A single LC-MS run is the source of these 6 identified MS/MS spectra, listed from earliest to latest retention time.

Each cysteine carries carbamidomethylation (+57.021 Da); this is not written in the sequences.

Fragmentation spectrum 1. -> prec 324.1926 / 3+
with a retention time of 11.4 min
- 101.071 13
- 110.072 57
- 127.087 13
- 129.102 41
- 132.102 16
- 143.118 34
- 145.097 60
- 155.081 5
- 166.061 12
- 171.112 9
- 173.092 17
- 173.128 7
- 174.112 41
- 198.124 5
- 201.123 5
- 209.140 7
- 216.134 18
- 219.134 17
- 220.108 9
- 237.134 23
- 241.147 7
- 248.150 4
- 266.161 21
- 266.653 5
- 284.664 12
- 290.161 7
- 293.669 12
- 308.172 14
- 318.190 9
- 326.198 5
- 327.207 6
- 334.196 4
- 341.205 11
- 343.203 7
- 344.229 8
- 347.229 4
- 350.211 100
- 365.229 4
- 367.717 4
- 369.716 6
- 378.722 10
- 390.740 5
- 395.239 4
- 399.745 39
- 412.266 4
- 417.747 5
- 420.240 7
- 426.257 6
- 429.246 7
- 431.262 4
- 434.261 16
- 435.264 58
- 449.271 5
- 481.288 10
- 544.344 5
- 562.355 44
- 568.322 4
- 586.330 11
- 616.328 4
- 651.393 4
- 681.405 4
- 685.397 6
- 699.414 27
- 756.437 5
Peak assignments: Imm-H 110.072, y(1) 132.102, internal AV-CO 143.118, a(2) 145.097, b(2)-H2O 155.081, internal AV 171.112, b(2) 173.092, internal KS-H2O 198.124, y(2)-H2O 201.123, internal VH-CO 209.140, internal KS 216.134, y(2) 219.134, internal VH 237.134, internal HK 266.161, internal AVH 308.172, prec-H2O+++ 318.190, y(6)-H2O++ 341.205, internal KSK 344.229, y(3) 347.229, y(6)++ 350.211, internal VHK 365.229, b(7)-H2O++ 367.717, y(7)-H2O++ 390.740, y(7)++ 399.745, b(8)++ 420.240, y(8)-H2O++ 426.257, internal KSKS 431.262, y(4) 434.261, y(8)++ 435.264, internal HKSK 481.288, y(5)-H2O 544.344, y(5) 562.355, y(6)-H2O 681.405, y(6) 699.414
Sequence: TAVHKSKSL
Assignment confidence: 0.90
Elemental formula: C42H75N13O13
Precursor mass error: -4.9 ppm
Cleavages seen: 8 of 8

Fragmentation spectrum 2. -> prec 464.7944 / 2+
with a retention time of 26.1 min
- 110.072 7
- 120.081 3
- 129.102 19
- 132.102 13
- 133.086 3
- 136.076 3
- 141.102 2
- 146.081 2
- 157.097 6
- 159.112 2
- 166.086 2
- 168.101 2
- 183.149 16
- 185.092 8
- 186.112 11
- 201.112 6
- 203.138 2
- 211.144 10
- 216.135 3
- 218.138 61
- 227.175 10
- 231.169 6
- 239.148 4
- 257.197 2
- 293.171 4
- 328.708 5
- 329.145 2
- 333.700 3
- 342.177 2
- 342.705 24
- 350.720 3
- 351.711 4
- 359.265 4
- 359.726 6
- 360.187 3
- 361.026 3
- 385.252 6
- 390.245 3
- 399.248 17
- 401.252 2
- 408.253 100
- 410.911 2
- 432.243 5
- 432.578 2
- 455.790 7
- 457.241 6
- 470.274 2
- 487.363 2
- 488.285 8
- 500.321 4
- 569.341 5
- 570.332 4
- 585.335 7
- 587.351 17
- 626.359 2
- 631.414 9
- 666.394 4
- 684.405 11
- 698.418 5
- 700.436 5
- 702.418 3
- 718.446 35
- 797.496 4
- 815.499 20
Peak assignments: y(1) 132.102, internal PS-CO 157.097, a(2) 183.149, internal PS 185.092, b(2) 211.144, internal SK 216.135, y(2) 231.169, internal KK 257.197, internal PSGS 329.145, y(7)-H2O++ 350.720, y(3) 359.265, y(7)++ 359.726, internal SGSK 360.187, b(8)-H2O++ 390.245, b(8)++ 399.248, internal GSKK 401.252, y(8)++ 408.253, prec-H2O++ 455.790, internal PSGSK 457.241, y(4) 487.363, internal PSGSKK 585.335, y(6) 631.414, b(7) 698.418, y(7)-H2O 700.436, y(7) 718.446, y(8) 815.499
Sequence: LPSGSKKVI
Assignment confidence: 0.99
Elemental formula: C42H77N11O12
Precursor mass error: -1.2 ppm
Cleavages seen: 7 of 8

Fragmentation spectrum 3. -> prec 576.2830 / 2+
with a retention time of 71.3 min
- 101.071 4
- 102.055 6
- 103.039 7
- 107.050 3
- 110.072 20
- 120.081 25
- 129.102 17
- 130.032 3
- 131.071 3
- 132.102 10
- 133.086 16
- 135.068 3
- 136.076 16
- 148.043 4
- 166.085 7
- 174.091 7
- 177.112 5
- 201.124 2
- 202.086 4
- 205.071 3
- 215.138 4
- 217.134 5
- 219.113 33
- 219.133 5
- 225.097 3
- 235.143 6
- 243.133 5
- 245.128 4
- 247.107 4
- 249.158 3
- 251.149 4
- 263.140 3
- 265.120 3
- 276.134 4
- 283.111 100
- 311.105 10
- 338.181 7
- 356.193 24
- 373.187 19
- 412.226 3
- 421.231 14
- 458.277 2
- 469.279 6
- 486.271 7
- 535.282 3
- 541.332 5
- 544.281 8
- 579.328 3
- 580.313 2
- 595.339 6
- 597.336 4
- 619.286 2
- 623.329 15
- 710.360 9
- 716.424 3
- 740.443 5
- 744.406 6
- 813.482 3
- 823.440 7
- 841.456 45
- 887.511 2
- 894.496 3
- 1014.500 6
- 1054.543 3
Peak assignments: Imm-Q 101.071, Imm-H 110.072, Imm-F 120.081, y(1) 132.102, Imm-Y 136.076, y(2)-H2O 201.124, internal PF-CO 217.134, y(2) 219.133, internal HS 225.097, y(4)++ 235.143, internal PF 245.128, b(2)-CH4SO 247.107, internal IH 251.149, internal FQ 276.134, a(2) 283.111, b(2) 311.105, y(3)-H2O 338.181, y(3) 356.193, internal PFQ 373.187, y(7)-H2O++ 412.226, y(7)++ 421.231, y(4) 469.279, internal PFQI 486.271, prec-CH4SO++ 544.281, y(5)-H2O 579.328, y(5)-NH3 580.313, y(5) 597.336, b(5)-CH4SO 619.286, internal PFQIH 623.329, internal PFQIHS 710.360, y(6) 744.406, y(7)-H2O 823.440, y(7) 841.456
Sequence: M[+15.9949]YPFQIHSI
Assignment confidence: 0.99
Elemental formula: C54H78N12O14S
Precursor mass error: +2.9 ppm
Cleavages seen: 7 of 8

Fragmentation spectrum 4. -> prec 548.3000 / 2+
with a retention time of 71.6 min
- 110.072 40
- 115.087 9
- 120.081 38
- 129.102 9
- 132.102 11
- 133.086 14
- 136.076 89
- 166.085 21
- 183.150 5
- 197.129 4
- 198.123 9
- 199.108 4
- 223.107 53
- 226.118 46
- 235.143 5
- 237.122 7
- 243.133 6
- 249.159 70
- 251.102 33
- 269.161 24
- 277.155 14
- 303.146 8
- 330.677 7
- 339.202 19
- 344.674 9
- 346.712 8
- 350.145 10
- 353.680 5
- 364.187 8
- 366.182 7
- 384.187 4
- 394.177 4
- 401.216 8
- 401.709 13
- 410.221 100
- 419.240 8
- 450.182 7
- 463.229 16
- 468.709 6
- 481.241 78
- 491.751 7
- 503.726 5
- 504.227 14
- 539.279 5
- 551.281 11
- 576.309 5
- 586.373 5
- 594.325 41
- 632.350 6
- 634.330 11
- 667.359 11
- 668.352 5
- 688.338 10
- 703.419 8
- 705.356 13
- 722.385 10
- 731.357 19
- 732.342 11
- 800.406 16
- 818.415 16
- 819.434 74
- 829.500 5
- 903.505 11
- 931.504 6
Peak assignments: Imm-H 110.072, y(1) 132.102, Imm-Y 136.076, internal PQ-CO 198.123, internal PQ 226.118, a(2) 249.159, y(2) 269.161, b(2) 277.155, internal PQI 339.202, internal PDH 350.145, y(3) 384.187, y(7)-H2O++ 401.216, y(7)-NH3++ 401.709, y(7)++ 410.221, y(4)-H2O 463.229, y(4) 481.241, y(8)++ 491.751, internal PQIPD 551.281, y(5)-H2O 576.309, y(5) 594.325, internal PQIPDH 688.338, y(6)-NH3 705.356, y(6) 722.385, y(7) 819.434
Sequence: IYPQIPDHL
Assignment confidence: 0.99
Elemental formula: C52H78N12O14
Precursor mass error: +8.6 ppm
Cleavages seen: 8 of 8

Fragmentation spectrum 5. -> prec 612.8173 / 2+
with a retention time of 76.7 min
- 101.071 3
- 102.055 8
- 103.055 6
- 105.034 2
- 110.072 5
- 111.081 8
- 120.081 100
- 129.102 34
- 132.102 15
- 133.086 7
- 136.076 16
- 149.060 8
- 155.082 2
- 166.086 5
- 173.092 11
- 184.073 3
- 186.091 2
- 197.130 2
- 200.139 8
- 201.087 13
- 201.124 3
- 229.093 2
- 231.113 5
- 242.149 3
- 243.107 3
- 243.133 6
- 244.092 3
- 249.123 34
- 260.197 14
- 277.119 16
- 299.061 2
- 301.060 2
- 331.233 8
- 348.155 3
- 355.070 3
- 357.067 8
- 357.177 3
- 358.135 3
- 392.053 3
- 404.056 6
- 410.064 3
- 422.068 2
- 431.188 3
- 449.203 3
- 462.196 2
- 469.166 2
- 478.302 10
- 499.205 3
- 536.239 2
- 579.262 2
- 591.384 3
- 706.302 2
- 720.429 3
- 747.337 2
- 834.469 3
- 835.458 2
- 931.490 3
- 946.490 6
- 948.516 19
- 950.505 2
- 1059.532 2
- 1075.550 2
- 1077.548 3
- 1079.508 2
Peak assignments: Imm-E 102.055, Imm-F 120.081, y(1) 132.102, internal AK 200.139, internal NN 229.093, internal EL 243.133, internal EN 244.092, a(2) 249.123, y(2) 260.197, b(2) 277.119, y(3) 331.233, internal NEL 357.177, internal ENN 358.135, y(4) 478.302, y(5) 591.384, y(6) 720.429, b(6) 747.337, y(7) 834.469, y(8)-NH3 931.490, y(8) 948.516, y(9) 1077.548
Sequence: FENNELFAKL
Assignment confidence: 0.99
Elemental formula: C57H85N13O17
Precursor mass error: +1.1 ppm
Cleavages seen: 9 of 9

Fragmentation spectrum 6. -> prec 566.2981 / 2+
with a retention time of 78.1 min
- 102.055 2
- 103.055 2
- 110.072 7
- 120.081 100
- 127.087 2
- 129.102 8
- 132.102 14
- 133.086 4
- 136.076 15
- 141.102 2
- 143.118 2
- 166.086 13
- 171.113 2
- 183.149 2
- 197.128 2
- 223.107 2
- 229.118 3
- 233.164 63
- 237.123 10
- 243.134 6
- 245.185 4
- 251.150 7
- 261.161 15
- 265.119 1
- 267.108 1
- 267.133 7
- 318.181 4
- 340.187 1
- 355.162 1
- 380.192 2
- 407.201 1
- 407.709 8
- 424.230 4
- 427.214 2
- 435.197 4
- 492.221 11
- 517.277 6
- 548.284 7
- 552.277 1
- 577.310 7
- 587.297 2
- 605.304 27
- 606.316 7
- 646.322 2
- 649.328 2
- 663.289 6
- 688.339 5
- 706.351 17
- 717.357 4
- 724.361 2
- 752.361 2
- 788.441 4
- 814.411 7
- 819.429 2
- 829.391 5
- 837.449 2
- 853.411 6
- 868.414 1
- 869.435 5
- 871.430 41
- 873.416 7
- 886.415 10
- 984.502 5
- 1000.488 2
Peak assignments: Imm-E 102.055, Imm-H 110.072, Imm-F 120.081, internal LG-CO 143.118, y(1) 166.086, internal LG 171.113, a(2) 233.164, internal HL 251.150, b(2) 261.161, internal EH 267.108, y(2) 267.133, b(3) 318.181, internal GPAE 355.162, internal EHL 380.192, y(7)++ 407.709, b(8)-H2O++ 424.230, y(8)-H2O++ 427.214, internal PAEH 435.197, y(4) 517.277, internal PAEHL 548.284, y(5) 646.322, internal PAEHLT 649.328, y(6) 717.357, y(7) 814.411, y(8)-H2O 853.411, y(8) 871.430, y(9) 984.502
Sequence: FLGPAEHLTF
Assignment confidence: 0.99
Elemental formula: C55H78N12O14
Precursor mass error: +4.9 ppm
Cleavages seen: 8 of 9

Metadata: Species sampled: Homo sapiens. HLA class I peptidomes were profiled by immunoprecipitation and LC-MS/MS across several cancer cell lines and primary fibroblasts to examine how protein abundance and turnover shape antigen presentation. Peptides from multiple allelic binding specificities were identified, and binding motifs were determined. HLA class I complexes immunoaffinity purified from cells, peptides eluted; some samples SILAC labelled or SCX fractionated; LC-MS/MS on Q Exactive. Fragment ions were generated by HCD.